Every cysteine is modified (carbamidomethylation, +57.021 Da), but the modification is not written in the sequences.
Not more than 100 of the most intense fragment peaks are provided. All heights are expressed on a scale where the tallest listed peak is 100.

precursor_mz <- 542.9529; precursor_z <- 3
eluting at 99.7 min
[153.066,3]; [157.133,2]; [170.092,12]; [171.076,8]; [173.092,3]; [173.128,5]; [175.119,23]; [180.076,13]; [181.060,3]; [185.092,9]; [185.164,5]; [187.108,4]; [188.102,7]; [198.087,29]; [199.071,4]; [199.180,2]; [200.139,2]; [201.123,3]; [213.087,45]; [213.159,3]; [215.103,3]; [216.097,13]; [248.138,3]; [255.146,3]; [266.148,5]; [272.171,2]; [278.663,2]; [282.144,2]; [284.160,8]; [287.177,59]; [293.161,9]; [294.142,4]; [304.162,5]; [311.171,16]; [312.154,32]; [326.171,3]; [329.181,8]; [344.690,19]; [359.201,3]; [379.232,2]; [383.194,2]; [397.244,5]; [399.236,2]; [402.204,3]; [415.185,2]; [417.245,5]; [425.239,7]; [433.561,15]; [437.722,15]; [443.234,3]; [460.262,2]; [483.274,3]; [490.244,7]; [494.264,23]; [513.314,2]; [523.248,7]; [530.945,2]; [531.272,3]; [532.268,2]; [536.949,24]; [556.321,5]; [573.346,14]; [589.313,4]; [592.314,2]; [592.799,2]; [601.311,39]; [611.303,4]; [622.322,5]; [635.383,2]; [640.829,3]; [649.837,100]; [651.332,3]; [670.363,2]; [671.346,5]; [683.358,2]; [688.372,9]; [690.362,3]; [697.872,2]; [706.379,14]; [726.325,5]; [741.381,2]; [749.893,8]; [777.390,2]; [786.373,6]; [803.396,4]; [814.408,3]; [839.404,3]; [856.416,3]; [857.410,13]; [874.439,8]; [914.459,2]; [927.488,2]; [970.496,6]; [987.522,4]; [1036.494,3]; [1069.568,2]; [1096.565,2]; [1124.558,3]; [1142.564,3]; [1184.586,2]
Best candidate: QSLPDVIADDIRER
Estimated probability: 0.99
PTMs: none
Molecular formula: C68H115N21O25
Calculated monoisotopic mass: 1625.8373 Da
Explained intensity: 80%
Protein: Transcriptional regulator, GntR family (SPOA0261, Q5LKW8)
Protein positions: 10-23
Observed mass: 1625.837 Da
Fragment ions:
ion	m/z
y11^2	649.84
y4^2	287.18
PD internal	213.09
y10^2	601.31
b3-17	312.15
b2-18	198.09
p-18^3	536.95
y8^2	494.26
y1	175.12
y5^2	344.69
b3-18	311.17
y7^2	437.72
y11^3	433.56
y12^2	706.38
y4	573.35
b2	216.10
y7-17	857.41
y5	688.37
PD-28 internal	185.09
y7	874.44
b3	329.18
y13^2	749.89
b5-18	523.25
LPDV internal	425.24
a2	188.10
y8-17	970.50
y6-17	786.37
VI-28 internal	185.16
y4-17	556.32
y2	304.16
SL-28 internal	173.13
y5-17	671.35
b6-18	622.32
DV-28 internal	187.11
b2-17	199.07
PDVIAD internal	611.30
y8	987.52
y6	803.40
y11-18^2	640.83
b10-18	1036.49
SL internal	201.12
y3-17	443.23
VI internal	213.16
DV internal	215.10
y6^2	402.20
LPD internal	326.17
y13-17^2	741.38
IRE internal	399.24
y10-17^2	592.80
y9-17	1069.57
y4-17^2	278.66
y12-17^2	697.87
IADD internal	415.19
y5-18	670.36
y10-17	1184.59
y3	460.26
Likely co-fragmented peptide: TAFMNGDLSTVMSPR (3+), giving b2 173.09, y2 272.17, y3 359.20, y4 490.24, y5 589.31, y6 690.36, y7 777.39

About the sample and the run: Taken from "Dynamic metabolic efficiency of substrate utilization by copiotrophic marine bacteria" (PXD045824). Species listed for the study: Alteromonas macleodii and Ruegeria pomeroyi DSS-3. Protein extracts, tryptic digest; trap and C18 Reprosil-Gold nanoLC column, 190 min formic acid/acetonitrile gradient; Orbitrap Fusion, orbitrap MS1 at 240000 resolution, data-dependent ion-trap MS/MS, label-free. Conditions of this sample: strain: DSS-3; material: cells; medium: acetate. Digested with trypsin. Which instrument? Orbitrap Fusion.